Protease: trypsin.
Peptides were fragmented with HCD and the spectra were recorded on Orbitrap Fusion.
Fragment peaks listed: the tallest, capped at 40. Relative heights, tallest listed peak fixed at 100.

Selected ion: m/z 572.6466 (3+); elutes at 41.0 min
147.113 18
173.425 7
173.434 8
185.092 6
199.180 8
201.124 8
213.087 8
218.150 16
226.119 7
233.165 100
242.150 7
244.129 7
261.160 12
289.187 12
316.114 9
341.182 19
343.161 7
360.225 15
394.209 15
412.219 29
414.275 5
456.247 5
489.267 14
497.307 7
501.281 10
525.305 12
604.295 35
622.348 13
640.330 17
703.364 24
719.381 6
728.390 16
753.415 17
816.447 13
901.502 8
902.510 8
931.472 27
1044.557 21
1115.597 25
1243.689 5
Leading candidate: FLPDKAIDLVDEAAAK
Posterior probability: 99%
Chemical formula: C78H126N18O25; Theoretical neutral mass: 1714.9142 Da; Mass error: +2.2 ppm; Explained intensity: 81%; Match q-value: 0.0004
Matched peaks: 147.113 -> y1; 185.092 -> internal-PD-CO; 201.124 -> y2-NH3; 213.087 -> internal-PD; 218.150 -> y2; 233.165 -> a2; 244.129 -> internal-DK; 261.160 -> b2; 289.187 -> y3; 316.114 -> internal-DEA; 341.182 -> internal-PDK; 343.161 -> internal-EAAA; 360.225 -> y4; 412.219 -> internal-PDKA; 489.267 -> y5; 525.305 -> internal-PDKAI; 604.295 -> y6; 622.348 -> y12²⁺; 640.330 -> internal-PDKAID; 703.364 -> y7; 719.381 -> y14-H2O²⁺; 728.390 -> y14²⁺; 816.447 -> y8; 931.472 -> y9; 1044.557 -> y10; 1115.597 -> y11; 1243.689 -> y12